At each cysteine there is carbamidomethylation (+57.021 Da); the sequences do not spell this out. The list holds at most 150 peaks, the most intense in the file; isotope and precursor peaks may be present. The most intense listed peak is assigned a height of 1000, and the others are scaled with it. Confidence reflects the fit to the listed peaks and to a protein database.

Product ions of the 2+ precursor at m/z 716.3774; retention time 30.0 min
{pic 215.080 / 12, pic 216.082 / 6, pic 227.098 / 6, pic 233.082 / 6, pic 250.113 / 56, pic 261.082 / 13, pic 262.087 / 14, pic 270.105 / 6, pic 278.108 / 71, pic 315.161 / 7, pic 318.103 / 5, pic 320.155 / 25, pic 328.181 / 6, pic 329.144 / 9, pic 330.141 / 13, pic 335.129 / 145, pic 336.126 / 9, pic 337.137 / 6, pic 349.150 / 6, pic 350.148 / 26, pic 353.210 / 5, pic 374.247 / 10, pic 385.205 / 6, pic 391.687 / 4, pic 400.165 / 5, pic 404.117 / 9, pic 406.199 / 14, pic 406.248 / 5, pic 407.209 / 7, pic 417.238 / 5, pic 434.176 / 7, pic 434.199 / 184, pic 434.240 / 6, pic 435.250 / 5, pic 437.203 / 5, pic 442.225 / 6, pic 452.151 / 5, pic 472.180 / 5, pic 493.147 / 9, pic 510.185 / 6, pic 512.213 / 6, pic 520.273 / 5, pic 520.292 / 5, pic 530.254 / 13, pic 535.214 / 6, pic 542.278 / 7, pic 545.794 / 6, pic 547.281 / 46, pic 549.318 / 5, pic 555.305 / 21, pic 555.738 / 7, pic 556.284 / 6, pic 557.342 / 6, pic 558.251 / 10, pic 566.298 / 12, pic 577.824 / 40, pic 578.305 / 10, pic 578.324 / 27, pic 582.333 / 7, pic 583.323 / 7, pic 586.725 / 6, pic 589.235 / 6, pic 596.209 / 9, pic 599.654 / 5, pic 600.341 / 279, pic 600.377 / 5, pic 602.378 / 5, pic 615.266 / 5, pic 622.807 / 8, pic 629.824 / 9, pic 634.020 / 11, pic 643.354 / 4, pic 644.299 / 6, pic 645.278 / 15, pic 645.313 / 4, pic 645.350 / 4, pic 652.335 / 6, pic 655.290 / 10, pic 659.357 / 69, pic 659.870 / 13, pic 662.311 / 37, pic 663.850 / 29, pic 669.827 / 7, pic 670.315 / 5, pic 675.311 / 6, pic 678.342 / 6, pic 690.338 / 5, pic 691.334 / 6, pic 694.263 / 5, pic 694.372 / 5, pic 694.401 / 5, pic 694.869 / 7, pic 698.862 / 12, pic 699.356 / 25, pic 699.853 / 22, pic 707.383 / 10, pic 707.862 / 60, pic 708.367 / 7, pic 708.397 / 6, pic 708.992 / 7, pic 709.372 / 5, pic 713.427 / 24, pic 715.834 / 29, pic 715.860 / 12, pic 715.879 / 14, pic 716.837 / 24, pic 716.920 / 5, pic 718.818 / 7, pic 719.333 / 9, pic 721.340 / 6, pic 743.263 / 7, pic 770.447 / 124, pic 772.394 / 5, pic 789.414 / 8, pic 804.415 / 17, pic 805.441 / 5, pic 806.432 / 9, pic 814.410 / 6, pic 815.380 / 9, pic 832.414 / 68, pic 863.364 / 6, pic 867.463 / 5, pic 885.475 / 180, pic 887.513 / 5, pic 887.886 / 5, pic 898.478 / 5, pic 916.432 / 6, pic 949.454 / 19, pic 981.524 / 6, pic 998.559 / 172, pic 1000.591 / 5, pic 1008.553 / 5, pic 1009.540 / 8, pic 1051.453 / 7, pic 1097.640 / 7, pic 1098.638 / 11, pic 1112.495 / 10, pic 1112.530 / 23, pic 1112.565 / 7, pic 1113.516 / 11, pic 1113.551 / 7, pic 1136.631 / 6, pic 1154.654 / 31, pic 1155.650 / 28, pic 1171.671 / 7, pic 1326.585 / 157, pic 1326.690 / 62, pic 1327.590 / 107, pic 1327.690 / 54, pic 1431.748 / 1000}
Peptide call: NYGVIDGIPEAKR
Est. probability: 99%
Mods: none
Mass error: -8.0 ppm
Bonds covered: 9 of 12
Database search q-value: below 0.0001
Measured neutral mass: 1430.740 Da
Residues the ladder does not order: P9-E10, A11-R13
Fragment annotation:
parent	1431.75
y5	600.34
b4	434.20
y8	885.48
y9	998.56
b3	335.13
y7	770.45
b2	278.11
y12++	659.36
b8	832.41
parent-NH3++	707.86
a2	250.11
b5	547.28
y11++	577.82
b6	662.31
y11	1154.65
y11 13C	1155.65
y11++ 13C	578.32
y6	713.43
b11-NH3	1112.53
a8	804.42
b6-NH3	645.28
b2-NH3	261.08
b5-NH3	530.25
parent-H2O++	707.38
y3	374.25
b8-NH3	815.38
b7	719.33
parent-NH3++ 13C	708.37
y5-NH3	583.32
y10	1097.64
y5-H2O	582.33
a7	691.33
y11-H2O	1136.63
b6-H2O	644.30
y8-H2O++	434.24
y9-NH3	981.52
int. GVID	385.21
b8-H2O	814.41
b3-NH3	318.10
y8-H2O	867.46
y10++	549.32

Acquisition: Enzymatic digestion was performed using trypsin.